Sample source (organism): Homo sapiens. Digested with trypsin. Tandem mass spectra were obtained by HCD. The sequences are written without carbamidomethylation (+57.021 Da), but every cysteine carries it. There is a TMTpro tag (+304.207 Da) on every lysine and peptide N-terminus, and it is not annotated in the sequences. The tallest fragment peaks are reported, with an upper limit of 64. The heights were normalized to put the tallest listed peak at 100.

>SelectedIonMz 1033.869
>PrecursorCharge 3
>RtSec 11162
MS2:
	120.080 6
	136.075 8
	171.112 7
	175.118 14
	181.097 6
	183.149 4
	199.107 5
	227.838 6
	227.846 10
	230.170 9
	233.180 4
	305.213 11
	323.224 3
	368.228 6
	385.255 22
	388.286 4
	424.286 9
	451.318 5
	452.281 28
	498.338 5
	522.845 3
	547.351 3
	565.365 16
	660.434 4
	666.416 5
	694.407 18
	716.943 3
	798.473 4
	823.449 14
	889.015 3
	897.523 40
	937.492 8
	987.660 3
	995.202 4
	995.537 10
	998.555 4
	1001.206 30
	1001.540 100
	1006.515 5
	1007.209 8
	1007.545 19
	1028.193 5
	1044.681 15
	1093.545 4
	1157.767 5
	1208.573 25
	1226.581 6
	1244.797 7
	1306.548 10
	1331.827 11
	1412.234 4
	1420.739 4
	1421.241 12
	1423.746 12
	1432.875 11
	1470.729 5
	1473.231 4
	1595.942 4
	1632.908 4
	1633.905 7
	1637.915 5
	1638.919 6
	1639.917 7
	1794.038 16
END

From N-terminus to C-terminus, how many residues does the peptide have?
A total of 22 residues.

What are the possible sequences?
FLEENS[+79.9663]SDPTYTSSLGGKIPIR (confidence 0.95); FLEENSS[+79.9663]DPTYTSSLGGKIPIR (confidence 0.05)

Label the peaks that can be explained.
1001.540: parent-H3PO4+++ iso1
897.523: y14++
1001.206: parent-H3PO4+++
452.281: b1
1208.573: b8-H3PO4
385.255: y3
694.407: b3
1794.038: y14
565.365: b2
1044.681: y7
823.449: b4
175.118: y1
1432.875: y11
305.213: whole tag
1331.827: y10
1306.548: b8
424.286: a1
136.075: imm. Y
937.492: b5
1244.797: y9
171.112: LG internal
120.080: imm. F
181.097: PT-H2O internal
368.228: y3-NH3
1006.515: b6-H3PO4
666.416: y10++
1028.193: parent-NH3+++
498.338: y4
1157.767: y8
199.107: PT internal
798.473: y12++
1595.942: y12
660.434: LGGK internal
998.555: y16++
1093.545: b7-H3PO4
889.015: y14-NH3++
522.845: y7++
987.660: y6
547.351: b2-H2O
716.943: y11++

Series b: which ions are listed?
b1, b2, b3, b4, b5 and b8.

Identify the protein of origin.
Ephrin type-B receptor 4 (EPHB4, P54760), residues 764 to 785.